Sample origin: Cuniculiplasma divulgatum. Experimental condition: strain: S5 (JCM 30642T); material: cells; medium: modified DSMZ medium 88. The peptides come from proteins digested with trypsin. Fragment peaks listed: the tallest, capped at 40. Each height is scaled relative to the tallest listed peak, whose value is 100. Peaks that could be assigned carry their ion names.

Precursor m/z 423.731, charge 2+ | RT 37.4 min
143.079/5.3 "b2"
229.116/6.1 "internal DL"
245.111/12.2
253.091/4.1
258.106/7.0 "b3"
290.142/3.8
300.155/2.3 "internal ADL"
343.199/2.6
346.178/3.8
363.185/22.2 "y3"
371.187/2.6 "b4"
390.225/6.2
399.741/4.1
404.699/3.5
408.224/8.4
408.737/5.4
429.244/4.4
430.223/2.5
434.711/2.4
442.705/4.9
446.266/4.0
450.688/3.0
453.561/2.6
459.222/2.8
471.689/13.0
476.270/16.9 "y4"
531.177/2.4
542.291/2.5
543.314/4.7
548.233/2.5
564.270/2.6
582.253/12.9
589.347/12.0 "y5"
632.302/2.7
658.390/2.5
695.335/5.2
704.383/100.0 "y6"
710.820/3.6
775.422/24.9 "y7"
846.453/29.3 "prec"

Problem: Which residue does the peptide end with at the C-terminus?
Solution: The residue is lysine (K).

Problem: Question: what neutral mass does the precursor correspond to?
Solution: 845.447 Da. Working: subtract the proton mass 1.00728 from the m/z, then multiply by 2.

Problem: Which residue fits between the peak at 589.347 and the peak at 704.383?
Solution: The residue mass of aspartate (D) is 115.027, which matches the gap of 115.036.

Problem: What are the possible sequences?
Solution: AADLISEK, very strong, 99%

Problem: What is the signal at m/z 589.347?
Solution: Ion: y5. m/z: 589.347. Corresponds to the last 5 residues (LISEK), charge 1+.